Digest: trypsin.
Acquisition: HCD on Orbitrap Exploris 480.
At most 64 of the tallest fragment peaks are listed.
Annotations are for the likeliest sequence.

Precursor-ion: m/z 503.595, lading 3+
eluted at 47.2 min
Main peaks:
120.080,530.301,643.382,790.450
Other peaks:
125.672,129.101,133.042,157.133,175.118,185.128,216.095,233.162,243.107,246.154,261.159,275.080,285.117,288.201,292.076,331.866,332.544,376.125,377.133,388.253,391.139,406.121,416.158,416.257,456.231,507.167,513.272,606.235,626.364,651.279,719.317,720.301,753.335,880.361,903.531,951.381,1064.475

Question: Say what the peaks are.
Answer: [(175.118, "y1"), (288.201, "y2"), (416.257, "y3"), (530.301, "y4"), (643.382, "y5"), (790.450, "y6"), (903.531, "y7"), (216.095, "b2"), (376.125, "b3"), (507.167, "b4"), (606.235, "b5"), (719.317, "b6"), (513.272, "y4-NH3"), (626.364, "y5-NH3"), (233.162, "int IF-CO"), (243.107, "int NQ"), (261.159, "int IF"), (275.080, "int NC[Carbamidomethyl]"), (292.076, "int C[Carbamidomethyl]M"), (406.121, "int NC[Carbamidomethyl]M"), (120.080, "imm. F"), (133.042, "imm. C(cam)")]

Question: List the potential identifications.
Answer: TNC[Carbamidomethyl]MVIFINQIR
Conf.: confident

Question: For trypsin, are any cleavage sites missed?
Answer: No.